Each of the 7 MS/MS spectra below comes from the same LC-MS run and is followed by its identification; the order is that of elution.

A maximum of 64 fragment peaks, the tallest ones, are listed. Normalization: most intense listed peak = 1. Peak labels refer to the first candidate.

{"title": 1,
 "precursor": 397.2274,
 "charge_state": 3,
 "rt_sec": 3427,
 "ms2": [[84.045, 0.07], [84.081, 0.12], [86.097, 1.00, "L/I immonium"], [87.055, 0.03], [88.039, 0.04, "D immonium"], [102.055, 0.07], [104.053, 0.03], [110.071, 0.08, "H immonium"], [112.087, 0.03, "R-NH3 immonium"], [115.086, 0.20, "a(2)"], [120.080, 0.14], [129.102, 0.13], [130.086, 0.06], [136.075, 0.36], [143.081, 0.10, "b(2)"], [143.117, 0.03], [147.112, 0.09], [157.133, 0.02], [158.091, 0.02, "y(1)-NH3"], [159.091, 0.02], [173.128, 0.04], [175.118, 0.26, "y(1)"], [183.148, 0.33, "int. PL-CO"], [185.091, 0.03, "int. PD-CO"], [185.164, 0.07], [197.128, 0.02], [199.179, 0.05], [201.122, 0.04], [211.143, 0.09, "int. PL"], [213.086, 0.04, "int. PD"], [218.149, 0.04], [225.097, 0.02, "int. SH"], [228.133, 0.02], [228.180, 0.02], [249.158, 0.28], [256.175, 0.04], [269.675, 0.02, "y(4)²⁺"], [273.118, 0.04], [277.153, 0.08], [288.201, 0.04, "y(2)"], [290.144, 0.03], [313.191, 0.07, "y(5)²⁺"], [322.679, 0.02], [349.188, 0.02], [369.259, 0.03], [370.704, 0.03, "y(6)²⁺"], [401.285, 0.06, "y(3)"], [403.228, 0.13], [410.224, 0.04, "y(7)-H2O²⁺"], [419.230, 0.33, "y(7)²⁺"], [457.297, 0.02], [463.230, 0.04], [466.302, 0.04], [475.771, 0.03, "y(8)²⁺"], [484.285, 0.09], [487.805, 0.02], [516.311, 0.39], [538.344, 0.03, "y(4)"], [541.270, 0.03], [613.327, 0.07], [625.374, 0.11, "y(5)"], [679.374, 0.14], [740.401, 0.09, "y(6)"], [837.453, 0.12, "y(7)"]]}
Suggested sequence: AAPLPDSHLLR, probability 99%
Formula: C53H88N16O15
Calculated monoisotopic mass: 1188.6615 Da
Precursor error: -1.0 ppm
Backbone bonds with an ion: 9 of 10
Protein's organism: Sparus aurata
Measured neutral mass: 1188.660 Da

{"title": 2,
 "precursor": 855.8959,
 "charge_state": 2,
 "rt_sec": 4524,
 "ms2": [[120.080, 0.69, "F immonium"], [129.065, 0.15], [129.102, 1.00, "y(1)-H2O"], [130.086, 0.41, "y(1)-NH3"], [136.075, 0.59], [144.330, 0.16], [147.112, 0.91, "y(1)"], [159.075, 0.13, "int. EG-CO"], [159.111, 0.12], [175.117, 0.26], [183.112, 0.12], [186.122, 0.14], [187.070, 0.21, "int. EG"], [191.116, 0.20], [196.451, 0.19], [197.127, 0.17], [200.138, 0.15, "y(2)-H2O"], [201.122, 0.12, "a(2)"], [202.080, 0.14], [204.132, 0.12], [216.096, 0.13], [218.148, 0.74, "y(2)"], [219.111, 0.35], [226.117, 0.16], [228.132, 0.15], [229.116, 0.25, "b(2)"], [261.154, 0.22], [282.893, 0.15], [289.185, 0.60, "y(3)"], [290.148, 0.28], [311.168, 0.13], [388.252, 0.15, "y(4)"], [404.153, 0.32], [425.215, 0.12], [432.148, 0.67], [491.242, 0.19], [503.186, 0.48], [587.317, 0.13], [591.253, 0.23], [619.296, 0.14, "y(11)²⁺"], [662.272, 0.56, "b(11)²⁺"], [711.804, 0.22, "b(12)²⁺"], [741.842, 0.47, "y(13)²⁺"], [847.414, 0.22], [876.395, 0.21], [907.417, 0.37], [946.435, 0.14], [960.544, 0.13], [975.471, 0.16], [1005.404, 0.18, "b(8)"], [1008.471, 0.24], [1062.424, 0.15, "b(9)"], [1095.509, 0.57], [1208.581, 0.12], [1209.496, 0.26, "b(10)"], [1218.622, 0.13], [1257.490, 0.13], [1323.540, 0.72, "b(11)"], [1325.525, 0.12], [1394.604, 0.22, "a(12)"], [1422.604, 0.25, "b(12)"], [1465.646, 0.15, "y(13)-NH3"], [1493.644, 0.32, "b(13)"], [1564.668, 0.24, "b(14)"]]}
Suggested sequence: IDMNMRDEGFNVAAK, probability 90%
Formula: C71H115N21O24S2
Calculated monoisotopic mass: 1709.7865 Da
Precursor error: -5.4 ppm
Backbone bonds with an ion: 9 of 14
Protein's organism: Sparus aurata
Measured neutral mass: 1709.777 Da

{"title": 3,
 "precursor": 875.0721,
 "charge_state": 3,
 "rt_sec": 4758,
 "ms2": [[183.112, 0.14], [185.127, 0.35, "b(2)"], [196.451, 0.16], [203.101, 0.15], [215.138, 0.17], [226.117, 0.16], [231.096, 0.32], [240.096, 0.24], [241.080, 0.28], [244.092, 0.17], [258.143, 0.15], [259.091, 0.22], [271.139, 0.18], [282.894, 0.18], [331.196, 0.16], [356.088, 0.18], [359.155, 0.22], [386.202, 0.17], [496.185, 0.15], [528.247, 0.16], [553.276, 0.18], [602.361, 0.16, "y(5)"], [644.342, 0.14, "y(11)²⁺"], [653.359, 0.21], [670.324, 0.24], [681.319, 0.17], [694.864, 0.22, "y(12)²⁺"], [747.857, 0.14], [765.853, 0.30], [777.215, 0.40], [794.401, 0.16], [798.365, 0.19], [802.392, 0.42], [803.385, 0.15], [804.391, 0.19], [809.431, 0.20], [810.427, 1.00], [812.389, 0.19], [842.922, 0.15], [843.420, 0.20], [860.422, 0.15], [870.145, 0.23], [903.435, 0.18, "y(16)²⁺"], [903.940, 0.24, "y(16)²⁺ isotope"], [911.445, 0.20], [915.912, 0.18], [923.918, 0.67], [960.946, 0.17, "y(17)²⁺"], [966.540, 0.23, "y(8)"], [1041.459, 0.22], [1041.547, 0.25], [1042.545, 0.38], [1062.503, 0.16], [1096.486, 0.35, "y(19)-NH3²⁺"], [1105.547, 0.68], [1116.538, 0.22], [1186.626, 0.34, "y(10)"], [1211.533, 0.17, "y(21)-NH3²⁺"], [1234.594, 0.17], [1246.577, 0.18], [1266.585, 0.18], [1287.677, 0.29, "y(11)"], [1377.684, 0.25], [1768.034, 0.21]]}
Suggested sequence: ALTEQC(cam)DSDSQTTGYNHINSLIR, probability 90%
Formula: C107H171N33O42S
Calculated monoisotopic mass: 2622.1980 Da
Precursor error: -1.3 ppm
Backbone bonds with an ion: 8 of 22
Protein's organism: Sparus aurata
Measured neutral mass: 2622.194 Da

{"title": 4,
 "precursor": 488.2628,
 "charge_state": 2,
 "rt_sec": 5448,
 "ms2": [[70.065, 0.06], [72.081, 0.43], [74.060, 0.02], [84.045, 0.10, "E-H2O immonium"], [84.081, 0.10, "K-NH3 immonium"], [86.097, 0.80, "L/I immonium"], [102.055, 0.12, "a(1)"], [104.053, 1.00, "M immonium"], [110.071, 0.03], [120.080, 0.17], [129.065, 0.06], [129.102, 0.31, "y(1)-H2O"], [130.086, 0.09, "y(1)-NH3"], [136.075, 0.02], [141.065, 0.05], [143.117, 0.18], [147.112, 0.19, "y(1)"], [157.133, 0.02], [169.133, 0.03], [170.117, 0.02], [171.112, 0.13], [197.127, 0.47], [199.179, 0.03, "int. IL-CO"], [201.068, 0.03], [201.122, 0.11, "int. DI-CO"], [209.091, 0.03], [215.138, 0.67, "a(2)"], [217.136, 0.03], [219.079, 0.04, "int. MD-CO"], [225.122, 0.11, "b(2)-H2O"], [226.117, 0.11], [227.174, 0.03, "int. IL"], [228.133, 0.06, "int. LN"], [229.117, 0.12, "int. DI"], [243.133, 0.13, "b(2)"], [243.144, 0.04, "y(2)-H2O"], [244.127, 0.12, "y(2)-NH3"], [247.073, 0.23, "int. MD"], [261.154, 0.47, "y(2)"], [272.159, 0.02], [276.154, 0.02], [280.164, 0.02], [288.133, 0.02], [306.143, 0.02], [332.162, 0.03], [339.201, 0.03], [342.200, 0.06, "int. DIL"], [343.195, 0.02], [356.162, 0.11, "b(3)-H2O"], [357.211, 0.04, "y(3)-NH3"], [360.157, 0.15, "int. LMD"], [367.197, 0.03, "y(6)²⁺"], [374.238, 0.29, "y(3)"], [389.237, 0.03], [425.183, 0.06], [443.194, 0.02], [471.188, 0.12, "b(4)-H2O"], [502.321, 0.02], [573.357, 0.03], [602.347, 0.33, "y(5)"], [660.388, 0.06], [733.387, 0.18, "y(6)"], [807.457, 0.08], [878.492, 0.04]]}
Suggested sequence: ELMDILNK, probability 99%
Formula: C42H74N10O14S
Calculated monoisotopic mass: 974.5107 Da
Precursor error: +0.4 ppm
Backbone bonds with an ion: 5 of 7
Protein's organism: Sparus aurata
Measured neutral mass: 974.511 Da

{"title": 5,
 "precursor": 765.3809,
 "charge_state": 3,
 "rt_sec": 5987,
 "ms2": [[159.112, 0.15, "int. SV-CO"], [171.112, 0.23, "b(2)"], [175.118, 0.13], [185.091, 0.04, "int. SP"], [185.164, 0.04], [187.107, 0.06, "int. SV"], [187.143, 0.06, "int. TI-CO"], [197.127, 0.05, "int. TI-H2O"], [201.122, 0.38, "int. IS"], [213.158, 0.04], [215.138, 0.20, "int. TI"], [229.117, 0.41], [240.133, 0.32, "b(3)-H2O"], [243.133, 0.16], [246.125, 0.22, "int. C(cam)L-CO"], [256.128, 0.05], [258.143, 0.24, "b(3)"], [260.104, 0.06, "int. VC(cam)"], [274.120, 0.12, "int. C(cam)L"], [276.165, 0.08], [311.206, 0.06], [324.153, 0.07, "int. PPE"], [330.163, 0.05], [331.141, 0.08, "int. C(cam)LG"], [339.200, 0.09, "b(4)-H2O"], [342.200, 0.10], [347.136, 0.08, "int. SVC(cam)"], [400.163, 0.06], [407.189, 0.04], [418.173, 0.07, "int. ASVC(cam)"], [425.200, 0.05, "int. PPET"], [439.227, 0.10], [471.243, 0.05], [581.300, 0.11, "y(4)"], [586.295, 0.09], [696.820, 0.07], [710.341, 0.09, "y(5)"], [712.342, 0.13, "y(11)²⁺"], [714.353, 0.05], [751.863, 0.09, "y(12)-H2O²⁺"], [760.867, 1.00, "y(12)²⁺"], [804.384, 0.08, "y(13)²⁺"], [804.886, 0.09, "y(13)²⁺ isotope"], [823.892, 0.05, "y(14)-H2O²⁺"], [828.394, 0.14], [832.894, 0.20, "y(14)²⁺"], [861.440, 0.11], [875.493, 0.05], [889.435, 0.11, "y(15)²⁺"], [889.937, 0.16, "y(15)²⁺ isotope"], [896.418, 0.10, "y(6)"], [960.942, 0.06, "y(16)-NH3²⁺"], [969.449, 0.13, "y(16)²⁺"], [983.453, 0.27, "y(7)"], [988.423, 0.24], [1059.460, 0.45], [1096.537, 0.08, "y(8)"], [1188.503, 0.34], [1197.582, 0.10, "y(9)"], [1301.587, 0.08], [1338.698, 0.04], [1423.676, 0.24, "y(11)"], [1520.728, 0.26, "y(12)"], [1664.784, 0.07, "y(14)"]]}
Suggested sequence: VASVC(cam)LGSPPETISWEYRDK, probability 90%
Formula: C101H156N26O33S
Calculated monoisotopic mass: 2293.1049 Da
Precursor error: +7.0 ppm
Backbone bonds with an ion: 14 of 19
Protein's organism: Sparus aurata
Measured neutral mass: 2293.121 Da

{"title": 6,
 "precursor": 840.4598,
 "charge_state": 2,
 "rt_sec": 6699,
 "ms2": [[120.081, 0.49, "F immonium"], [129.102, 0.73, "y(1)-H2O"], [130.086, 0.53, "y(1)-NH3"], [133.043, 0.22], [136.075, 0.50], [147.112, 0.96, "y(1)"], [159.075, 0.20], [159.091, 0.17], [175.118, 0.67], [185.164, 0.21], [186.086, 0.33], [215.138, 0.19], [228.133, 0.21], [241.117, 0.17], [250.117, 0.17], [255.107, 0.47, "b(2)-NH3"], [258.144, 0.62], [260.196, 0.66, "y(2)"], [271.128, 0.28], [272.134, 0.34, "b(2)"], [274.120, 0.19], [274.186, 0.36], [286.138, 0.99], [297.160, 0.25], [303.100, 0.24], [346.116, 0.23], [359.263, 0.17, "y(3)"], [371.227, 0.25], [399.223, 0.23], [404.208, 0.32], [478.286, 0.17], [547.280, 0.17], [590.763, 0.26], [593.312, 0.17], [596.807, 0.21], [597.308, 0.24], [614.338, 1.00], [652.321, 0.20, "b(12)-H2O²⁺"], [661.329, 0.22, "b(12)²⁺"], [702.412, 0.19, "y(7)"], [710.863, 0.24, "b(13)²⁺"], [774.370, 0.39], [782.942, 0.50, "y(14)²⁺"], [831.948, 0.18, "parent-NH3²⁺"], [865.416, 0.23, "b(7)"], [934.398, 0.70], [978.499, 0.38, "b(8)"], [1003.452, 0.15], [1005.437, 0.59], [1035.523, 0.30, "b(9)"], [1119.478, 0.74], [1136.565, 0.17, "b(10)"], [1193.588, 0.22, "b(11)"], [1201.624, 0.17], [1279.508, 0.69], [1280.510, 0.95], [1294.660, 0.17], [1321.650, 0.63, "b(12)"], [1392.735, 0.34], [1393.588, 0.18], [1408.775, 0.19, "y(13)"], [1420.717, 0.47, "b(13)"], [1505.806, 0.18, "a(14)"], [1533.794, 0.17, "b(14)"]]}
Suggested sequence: DRPFTFTLGTGQVIK, probability 99%
Formula: C77H122N20O22
Calculated monoisotopic mass: 1678.9043 Da
Precursor error: +0.5 ppm
Backbone bonds with an ion: 10 of 14
Protein's organism: Sparus aurata
Measured neutral mass: 1678.905 Da
Likely also present: DGILC(cam)NAC(cam)C(cam)PGWVR (2+, m/z 839.37): y(1) 175.118, y(2) 274.186, b(3) 286.138, b(4) 399.223, y(5) 614.338, y(6) 774.370, y(7) 934.398, y(8) 1005.437, y(9) 1119.478, y(10) 1279.508

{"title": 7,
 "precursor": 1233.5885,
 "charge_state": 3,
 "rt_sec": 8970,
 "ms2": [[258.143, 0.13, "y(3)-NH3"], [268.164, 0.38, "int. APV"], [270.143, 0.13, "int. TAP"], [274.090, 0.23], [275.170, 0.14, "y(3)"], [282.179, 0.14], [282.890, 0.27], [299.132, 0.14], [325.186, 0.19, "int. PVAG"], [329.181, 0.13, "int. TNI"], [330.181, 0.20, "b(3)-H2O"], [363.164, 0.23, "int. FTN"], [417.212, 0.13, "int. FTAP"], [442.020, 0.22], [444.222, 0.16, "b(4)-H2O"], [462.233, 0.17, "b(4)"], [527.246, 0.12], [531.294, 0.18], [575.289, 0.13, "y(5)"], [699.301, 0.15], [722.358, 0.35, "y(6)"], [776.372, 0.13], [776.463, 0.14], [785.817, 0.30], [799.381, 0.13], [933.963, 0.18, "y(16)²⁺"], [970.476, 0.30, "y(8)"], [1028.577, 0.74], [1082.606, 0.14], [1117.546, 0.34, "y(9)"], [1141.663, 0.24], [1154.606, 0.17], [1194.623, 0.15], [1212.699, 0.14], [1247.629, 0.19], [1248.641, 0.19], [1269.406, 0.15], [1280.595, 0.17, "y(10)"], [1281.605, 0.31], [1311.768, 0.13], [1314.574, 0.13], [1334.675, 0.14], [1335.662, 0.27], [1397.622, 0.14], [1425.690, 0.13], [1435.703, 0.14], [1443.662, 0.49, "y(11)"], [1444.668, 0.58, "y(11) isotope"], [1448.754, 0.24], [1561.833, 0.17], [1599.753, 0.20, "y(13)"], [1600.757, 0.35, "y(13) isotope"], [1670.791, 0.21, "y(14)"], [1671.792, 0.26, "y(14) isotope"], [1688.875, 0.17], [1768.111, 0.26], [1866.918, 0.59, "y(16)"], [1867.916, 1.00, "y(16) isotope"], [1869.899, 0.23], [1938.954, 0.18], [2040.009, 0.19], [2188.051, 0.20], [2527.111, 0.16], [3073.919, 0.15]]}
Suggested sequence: VFTNIGDAYDSSSGVFTAPVAGVYYFTFFYHAGK, probability 90%
Formula: C177H240N38O50
Calculated monoisotopic mass: 3697.7406 Da
Precursor error: +0.8 ppm
Backbone bonds with an ion: 11 of 33
Protein's organism: Sparus aurata
Measured neutral mass: 3697.744 Da
Likely also present: NSFGLAPAGPLQVLTPVGPNQSIEVALPLSTVGPVMK (3+, m/z 1233.68): y(5) 531.294, y(10) 1028.577, y(11) 1141.663, y(12) 1212.699, y(13) 1311.768

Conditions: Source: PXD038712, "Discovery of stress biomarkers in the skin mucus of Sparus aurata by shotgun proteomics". Species of origin: Sparus aurata. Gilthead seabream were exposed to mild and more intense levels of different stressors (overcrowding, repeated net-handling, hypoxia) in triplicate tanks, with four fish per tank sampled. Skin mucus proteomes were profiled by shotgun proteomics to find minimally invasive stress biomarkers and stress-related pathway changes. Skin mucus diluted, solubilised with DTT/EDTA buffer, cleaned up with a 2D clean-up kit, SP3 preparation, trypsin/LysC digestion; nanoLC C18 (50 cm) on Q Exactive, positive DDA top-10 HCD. enzyme=trypsin. Instrument of acquisition: Q Exactive.